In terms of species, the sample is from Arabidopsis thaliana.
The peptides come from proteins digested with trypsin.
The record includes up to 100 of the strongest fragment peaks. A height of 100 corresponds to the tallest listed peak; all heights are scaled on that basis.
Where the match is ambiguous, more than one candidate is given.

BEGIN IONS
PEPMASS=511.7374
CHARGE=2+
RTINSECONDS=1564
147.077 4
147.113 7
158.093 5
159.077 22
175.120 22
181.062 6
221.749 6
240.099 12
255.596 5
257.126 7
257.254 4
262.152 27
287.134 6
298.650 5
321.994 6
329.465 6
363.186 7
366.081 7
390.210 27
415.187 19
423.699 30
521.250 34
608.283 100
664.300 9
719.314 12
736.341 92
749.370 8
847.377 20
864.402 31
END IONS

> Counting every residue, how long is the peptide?
Residues: 9.

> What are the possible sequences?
{"SAQQSMQSR": 0.99}

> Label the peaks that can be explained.
608.283 y5 | 736.341 y6 | 521.250 y4 | 864.402 y7 | 423.699 y7-H2O++ | 262.152 y2 | 390.210 y3 | 159.077 b2 | 175.120 y1 | 847.377 y7-NH3 | 719.314 y6-NH3 | 257.126 int. QQ | 287.134 b3 | 158.093 y1-NH3

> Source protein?
Uncharacterized protein F15D2.27 (F15D2.27, Q9C7R5), residues 561 to 569 (not unique: other genes encoding it, 8).